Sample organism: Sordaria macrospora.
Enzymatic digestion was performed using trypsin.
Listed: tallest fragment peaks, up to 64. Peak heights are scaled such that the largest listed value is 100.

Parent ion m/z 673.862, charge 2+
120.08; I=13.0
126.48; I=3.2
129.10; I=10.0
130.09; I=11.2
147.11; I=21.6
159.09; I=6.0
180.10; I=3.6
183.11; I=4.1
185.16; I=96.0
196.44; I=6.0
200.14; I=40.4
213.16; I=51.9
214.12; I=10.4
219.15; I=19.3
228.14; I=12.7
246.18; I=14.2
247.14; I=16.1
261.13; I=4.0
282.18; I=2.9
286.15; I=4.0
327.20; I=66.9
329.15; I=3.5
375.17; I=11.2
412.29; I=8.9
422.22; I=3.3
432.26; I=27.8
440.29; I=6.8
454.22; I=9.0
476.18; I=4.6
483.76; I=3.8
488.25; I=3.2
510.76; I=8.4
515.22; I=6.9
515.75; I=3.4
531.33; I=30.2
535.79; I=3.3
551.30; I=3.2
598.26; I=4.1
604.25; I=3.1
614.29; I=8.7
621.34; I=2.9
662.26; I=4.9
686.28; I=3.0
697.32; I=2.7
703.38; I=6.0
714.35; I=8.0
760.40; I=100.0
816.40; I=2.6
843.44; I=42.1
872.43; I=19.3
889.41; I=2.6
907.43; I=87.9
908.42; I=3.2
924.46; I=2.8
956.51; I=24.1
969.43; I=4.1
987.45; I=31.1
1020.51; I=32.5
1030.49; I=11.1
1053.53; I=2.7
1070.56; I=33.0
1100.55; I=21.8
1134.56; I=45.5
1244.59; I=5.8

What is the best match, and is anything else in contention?
LVNLM[+15.9949]GGDVWVK [99%]

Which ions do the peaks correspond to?
- 129.10: y1-H2O
- 130.09: y1-NH3
- 147.11: y1
- 159.09: W immonium
- 185.16: a2
- 200.14: int. NL-CO
- 213.16: b2
- 214.12: int. VN
- 228.14: int. NL
- 246.18: y2
- 261.13: int. LM[+15.9949]
- 286.15: int. VW
- 327.20: b3
- 329.15: int. GGDV
- 375.17: int. NLM[+15.9949]
- 412.29: a4
- 422.22: y8-CH4SO++
- 432.26: y3
- 440.29: b4
- 454.22: y8++
- 510.76: y9++
- 531.33: y4
- 703.38: y6
- 760.40: y7
- 843.44: y8-CH4SO
- 907.43: y8
- 956.51: y9-CH4SO
- 1020.51: y9
- 1070.56: y10-CH4SO
- 1134.56: y10

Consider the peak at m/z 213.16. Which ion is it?
mz=213.16; ion=b2; description=the first 2 residues (LV), charge 1+

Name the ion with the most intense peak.
The m/z 760.40 peak is y7, meaning the last 7 residues (GGDVWVK), charge 1+.